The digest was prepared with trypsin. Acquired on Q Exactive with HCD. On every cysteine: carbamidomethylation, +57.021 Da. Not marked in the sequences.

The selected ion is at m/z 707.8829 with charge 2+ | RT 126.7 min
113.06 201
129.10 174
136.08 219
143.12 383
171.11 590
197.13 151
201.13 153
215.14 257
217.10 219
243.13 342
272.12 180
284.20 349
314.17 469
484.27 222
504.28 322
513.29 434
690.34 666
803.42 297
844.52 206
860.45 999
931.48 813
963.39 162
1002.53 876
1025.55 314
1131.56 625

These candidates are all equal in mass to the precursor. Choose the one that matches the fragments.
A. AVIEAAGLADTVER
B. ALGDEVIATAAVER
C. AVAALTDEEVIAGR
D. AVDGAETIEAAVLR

(A)

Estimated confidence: very high, 99%
Matched peaks: 143.12 [a2], 171.11 [b2], 215.14 [int(IE-CO)], 243.13 [int(IE)], 272.12 [int(EAA)], 284.20 [b3], 314.17 [int(IEA)], 484.27 [b5], 504.28 [y4], 690.34 [y6], 803.42 [y7], 860.45 [y8], 931.48 [y9], 1002.53 [y10], 1131.56 [y11]